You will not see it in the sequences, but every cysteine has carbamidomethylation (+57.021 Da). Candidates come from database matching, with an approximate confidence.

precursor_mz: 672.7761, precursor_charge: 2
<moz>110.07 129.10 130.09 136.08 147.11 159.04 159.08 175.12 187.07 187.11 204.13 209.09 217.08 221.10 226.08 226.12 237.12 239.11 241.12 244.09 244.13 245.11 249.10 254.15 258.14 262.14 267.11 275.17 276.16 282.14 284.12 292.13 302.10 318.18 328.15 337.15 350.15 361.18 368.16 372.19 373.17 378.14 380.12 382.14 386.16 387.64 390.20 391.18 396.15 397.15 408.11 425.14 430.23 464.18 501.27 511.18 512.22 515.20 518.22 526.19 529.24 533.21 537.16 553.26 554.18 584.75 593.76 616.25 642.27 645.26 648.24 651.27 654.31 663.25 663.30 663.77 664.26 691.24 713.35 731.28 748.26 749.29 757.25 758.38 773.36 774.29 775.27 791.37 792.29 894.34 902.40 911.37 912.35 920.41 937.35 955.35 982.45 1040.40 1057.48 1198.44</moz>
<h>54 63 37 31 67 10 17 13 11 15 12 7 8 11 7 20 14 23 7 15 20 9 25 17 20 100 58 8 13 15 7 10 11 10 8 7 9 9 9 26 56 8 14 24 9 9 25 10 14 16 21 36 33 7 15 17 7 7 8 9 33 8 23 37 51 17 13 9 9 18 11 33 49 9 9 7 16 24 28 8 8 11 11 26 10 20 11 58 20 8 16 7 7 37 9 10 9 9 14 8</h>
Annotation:
147.11,y1
262.14,y2
390.20,y3
553.26,y4
654.31,y5
791.37,y6
920.41,y7
1057.48,y8
529.24,y8++
593.76,y9++
159.04,b1
425.14,b3
554.18,b4
691.24,b5
792.29,b6
955.35,b7
1198.44,b9
129.10,y1-H2O
130.09,y1-NH3
244.13,y2-H2O
245.11,y2-NH3
372.19,y3-H2O
373.17,y3-NH3
773.36,y6-H2O
902.40,y7-H2O
584.75,y9-H2O++
774.29,b6-H2O
387.64,b6-H2O++
937.35,b7-H2O
533.21,b8-H2O++
397.15,a3
526.19,a4
663.25,a5
663.77,p-H2O++
664.26,p-NH3++
221.10,HT-H2O internal
239.11,HT internal
244.09,QD internal
249.10,EH-H2O internal
267.11,EH internal
292.13,YQ internal
350.15,EHT-H2O internal
368.16,EHT internal
378.14,EHE-H2O internal
396.15,EHE internal
110.07,immonium H
136.08,immonium Y
Putative peptide: (+43.01)-DEHEHTYQDK
ID confidence: 99%
Modified residues: carbamylation on the N-terminus; Elemental formula: C55H77N17O23; Calculated monoisotopic mass: 1343.5378 Da; Mass error: -0.1 ppm; From protein: Transmembrane 9 superfamily member 3 (TM9SF3, Q9HD45); Protein's organism: Homo sapiens

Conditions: The sample originates from Homo sapiens. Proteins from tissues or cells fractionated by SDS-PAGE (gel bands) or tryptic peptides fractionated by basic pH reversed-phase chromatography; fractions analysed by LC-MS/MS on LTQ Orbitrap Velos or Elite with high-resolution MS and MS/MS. The technique used to fragment the peptides was HCD.